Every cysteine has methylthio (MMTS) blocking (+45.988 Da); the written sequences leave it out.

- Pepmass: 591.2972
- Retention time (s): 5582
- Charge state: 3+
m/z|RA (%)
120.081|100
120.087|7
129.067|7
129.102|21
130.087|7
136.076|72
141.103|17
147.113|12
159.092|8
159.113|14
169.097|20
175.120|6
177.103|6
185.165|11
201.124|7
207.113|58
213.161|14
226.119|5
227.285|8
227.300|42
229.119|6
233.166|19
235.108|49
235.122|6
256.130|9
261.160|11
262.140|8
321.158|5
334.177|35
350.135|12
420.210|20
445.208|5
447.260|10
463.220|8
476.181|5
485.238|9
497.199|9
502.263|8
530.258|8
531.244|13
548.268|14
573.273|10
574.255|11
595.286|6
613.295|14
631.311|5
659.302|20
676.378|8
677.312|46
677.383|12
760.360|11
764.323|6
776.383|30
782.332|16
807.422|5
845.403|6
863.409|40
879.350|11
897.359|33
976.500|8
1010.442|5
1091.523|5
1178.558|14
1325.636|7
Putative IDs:
1) AYVLFSDLSVEQGTDK (prob. 99%)
PTMs: none
Chemical formula: C79H122N18O28
Monoisotopic mass: 1770.8676 Da
Mass error: +1.2 ppm
Intensity explained: 66%
Bond coverage: 13 of 15
Measured neutral mass: 1770.870 Da
Annotation: 120.081 [F immonium] | 136.076 [Y immonium] | 207.113 [a2] | 235.108 [b2] | 677.312 [y6] | 863.409 [y8] | 334.177 [b3] | 776.383 [y7] | 129.102 [y1-H2O] | 420.210 [y4] | 659.302 [y6-H2O] | 233.166 [internal-LF-CO] | 213.161 [internal-VL] | 548.268 [y5] | 1178.558 [y11] | 531.244 [y5-NH3] | 350.135 [internal-FSD] | 147.113 [y1] | 185.165 [internal-VL-CO] | 261.160 [internal-LF] | 447.260 [b4] | 463.220 [internal-LFSD] | 262.140 [y2] | 976.500 [y9] | 530.258 [y5-H2O] | 1325.636 [y12] | 201.124 [internal-LS] | 130.087 [y1-NH3] | 845.403 [y8-H2O] | 229.119 [internal-DL] | 1091.523 [y10]

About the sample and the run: Taxon: Arabidopsis thaliana. The sample: strain: Col-0; material: seedlings, 7-day-old; extract: streptavidin pull-down of biotinylated proteins, on-bead trypsin digest. The proteins had been digested by trypsin. Spectra were recorded on Orbitrap Exploris 480 using HCD fragmentation.